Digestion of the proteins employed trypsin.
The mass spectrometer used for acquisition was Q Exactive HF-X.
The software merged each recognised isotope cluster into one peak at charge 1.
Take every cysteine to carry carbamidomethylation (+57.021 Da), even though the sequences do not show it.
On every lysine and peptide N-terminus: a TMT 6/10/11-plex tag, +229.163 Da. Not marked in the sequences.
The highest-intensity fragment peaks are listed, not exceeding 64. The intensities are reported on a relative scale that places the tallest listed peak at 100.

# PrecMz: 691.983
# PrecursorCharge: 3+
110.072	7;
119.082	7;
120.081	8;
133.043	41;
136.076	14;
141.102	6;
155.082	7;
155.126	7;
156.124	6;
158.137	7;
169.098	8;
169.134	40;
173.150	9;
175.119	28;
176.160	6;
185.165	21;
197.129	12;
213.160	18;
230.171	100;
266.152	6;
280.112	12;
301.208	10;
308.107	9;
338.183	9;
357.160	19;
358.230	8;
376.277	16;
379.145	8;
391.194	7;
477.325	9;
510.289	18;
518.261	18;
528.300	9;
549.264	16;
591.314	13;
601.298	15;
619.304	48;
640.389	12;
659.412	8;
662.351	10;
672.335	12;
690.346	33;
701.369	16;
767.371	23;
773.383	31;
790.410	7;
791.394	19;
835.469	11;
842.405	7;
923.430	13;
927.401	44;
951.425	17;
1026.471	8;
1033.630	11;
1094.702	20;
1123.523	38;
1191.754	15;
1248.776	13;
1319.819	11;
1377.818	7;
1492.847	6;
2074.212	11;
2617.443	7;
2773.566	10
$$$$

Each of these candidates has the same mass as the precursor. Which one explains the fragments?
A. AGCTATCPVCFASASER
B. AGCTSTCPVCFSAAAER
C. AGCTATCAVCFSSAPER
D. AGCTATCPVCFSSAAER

AGCTATCPVCFASASER, listed as A. Counting the matched b and y ions gives 14 for A, 5 for B, 9 for C and 12 for D.

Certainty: 0.99
Fragment matches:
  175.119 y1
  391.194 y3
  549.264 y5
  767.371 y7
  927.401 y8
  1026.471 y9
  1123.523 y10
  301.208 b1
  358.230 b2
  518.261 b3
  619.304 b4
  690.346 b5
  791.394 b6
  951.425 b7
  601.298 b4-H2O
  672.335 b5-H2O
  773.383 b6-H2O
  591.314 a4
  662.351 a5
  923.430 a7
  357.160 internal-CPV
  379.145 internal-CFA
  120.081 imm. F
  133.043 imm. C(cam)
  230.171 tag ion